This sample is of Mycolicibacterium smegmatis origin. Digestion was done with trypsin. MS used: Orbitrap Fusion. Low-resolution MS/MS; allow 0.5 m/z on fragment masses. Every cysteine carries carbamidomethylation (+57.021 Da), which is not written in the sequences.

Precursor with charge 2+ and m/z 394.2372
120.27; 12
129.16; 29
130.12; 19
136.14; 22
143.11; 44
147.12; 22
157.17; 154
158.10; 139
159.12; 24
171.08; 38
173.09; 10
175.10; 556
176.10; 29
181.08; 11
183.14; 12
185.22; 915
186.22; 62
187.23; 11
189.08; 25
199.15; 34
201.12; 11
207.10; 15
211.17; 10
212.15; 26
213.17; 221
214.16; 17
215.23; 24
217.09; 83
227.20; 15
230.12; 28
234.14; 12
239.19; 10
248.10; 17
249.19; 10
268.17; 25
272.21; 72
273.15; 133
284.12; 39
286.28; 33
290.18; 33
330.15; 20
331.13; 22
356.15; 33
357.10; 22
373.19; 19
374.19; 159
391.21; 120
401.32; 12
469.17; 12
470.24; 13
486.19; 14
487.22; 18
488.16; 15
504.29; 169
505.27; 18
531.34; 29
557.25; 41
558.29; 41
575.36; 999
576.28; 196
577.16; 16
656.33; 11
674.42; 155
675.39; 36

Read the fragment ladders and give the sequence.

The precursor sits at m/z 394.2372 with charge 2+, so the neutral mass is 786.460 Da.

Take water plus a proton (19.018) as the start and read the y series from the C-terminus:
y1 175.10: +156.08 = R
y2 290.18: +115.08 = D
y3 391.21: +101.03 = T
y4 504.29: +113.08 = L/I
y5 575.36: +71.07 = A
y6 674.42: +99.06 = V
Last y -> MH+ (whole peptide): 113.05 = L/I

Reading the b ions from the N-terminus, with a proton (1.007) as the start:
b2 213.17: +212.16 = a gap (could be D + P, or L/I + V, in either order)
b3 284.12: +70.95 = A

The peptide that matches is LVALTDR, with a calculated mass of 786.460 Da. The masses do not tell L from I, so that choice is not read from the ladders.

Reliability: very high
Annotated peaks:
mz,ion
175.10,y1
290.18,y2
391.21,y3
504.29,y4
575.36,y5
674.42,y6
213.17,b2
284.12,b3
157.17,y1-H2O
272.21,y2-H2O
273.15,y2-NH3
374.19,y3-NH3
557.25,y5-H2O
558.29,y5-NH3
185.22,a2
505.27,y4 isotope
576.28,y5 isotope
675.39,y6 isotope